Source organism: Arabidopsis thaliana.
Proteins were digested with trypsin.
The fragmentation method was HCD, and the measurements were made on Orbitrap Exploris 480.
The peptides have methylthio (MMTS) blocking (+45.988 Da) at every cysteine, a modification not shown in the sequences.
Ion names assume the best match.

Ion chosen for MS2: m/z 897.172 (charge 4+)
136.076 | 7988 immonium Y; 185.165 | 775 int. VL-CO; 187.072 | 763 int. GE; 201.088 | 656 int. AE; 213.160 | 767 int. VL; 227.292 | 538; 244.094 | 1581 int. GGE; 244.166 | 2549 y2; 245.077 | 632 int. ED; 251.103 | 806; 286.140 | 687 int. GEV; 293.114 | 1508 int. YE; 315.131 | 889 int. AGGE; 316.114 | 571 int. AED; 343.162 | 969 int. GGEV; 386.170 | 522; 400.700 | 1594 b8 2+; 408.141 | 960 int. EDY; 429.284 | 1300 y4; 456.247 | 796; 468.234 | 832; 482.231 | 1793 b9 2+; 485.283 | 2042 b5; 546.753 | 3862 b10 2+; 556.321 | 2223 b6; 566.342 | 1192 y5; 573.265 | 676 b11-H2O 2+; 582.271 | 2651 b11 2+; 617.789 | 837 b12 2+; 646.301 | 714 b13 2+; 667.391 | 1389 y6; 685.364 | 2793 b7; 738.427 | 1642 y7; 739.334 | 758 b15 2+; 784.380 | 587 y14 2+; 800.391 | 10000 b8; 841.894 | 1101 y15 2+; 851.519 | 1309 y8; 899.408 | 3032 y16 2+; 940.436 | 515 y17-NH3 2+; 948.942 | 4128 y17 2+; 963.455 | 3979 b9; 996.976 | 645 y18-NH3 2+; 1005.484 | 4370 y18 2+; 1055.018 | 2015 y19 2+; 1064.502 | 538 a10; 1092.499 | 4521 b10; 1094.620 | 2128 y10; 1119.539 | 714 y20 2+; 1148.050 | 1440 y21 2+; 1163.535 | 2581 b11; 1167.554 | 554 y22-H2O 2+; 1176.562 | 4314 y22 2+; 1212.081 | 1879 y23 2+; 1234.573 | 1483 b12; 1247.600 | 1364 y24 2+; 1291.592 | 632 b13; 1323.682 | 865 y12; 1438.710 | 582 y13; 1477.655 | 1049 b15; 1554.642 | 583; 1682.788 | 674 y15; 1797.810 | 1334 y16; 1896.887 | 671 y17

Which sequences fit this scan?
* RAASVAEDYEAAGGEVLVDDEDNDGWLATHGKPK (0.99)

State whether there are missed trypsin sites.
After R1; 1 in total.

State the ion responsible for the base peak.
Identity of m/z 800.391: b8 - the first 8 residues (RAASVAED), charge 1+.

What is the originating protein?
Autophagy-related protein 3 (ATG3, Q0WWQ1), residues 83 to 116; number of other genes with the same peptide: 1.

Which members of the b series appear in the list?
b5, b6, b7, b8, b9, b10, b11, b12, b13 and b15.